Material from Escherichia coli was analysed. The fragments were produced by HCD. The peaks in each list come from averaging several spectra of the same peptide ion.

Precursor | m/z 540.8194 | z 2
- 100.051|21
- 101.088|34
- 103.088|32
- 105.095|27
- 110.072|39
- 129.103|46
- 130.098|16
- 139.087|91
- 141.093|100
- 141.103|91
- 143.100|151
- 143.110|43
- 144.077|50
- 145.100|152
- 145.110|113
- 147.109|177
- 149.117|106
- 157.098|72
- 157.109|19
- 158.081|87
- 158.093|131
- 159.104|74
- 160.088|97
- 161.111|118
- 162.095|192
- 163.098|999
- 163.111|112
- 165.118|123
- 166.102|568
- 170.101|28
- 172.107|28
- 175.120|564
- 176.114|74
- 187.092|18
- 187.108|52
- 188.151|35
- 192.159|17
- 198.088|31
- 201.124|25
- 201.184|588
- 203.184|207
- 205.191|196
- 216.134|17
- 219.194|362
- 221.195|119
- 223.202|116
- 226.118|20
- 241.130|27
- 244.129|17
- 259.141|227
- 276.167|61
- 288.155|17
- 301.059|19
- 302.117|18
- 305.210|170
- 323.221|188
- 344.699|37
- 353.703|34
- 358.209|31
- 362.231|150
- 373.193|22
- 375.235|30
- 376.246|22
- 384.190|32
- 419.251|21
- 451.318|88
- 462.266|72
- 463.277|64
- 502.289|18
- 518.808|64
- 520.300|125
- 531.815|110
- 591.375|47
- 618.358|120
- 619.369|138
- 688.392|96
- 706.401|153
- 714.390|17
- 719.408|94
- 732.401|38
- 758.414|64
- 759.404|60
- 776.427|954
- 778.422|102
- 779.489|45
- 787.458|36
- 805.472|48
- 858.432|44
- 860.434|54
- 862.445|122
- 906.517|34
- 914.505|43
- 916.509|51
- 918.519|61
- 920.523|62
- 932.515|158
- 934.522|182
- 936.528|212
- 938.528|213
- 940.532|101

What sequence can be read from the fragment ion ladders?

Neutral precursor mass: 1079.624 Da, from m/z 540.8194 at charge 2+.

The y-ion series, read from the C-terminus, with a start of 19.018 (water plus a proton):
y1 175.120: +156.102 = R
y2 276.167: +101.047 = T
y3 375.235: +99.068 = V
y4 462.266: +87.031 = S
y 618.358: +156.092 = a mass that would fit R, or G + V
y 719.408: +101.050 = T
Remaining mass between the last y ion and MH+: 361.22 = G with the terminal +304.21

Beginning at a proton (1.007), read the b ions from the N-terminus:
b1 362.231: +361.224 = G with the terminal +304.21
b2 463.277: +101.046 = T
b3 520.300: +57.023 = G
b4 619.369: +99.069 = V
b5 706.401: +87.032 = S
b6 805.472: +99.071 = V
b7 906.517: +101.045 = T
Delta (MH+ - H2O - last b): 156.10 = R

The spectrum is assigned to (itraq8)-GTGVSVTR, calculated mass 1079.624 Da.

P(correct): 99%
Fragment ions:
157.109: y(1)-H2O
158.093: y(1)-NH3
175.120: y(1)
226.118: internal-GVS-H2O
244.129: internal-GVS
259.141: y(2)-NH3
276.167: y(2)
288.155: internal-SVT
305.210: cleaved tag
358.209: y(3)-NH3
362.231: b(1)
375.235: y(3)
462.266: y(4)
463.277: b(2)
502.289: b(3)-H2O
520.300: b(3)
531.815: parent-H2O²⁺
591.375: a(4)
618.358: y(6)
619.369: b(4)
688.392: b(5)-H2O
706.401: b(5)
719.408: y(7)
787.458: b(6)-H2O
805.472: b(6)
906.517: b(7)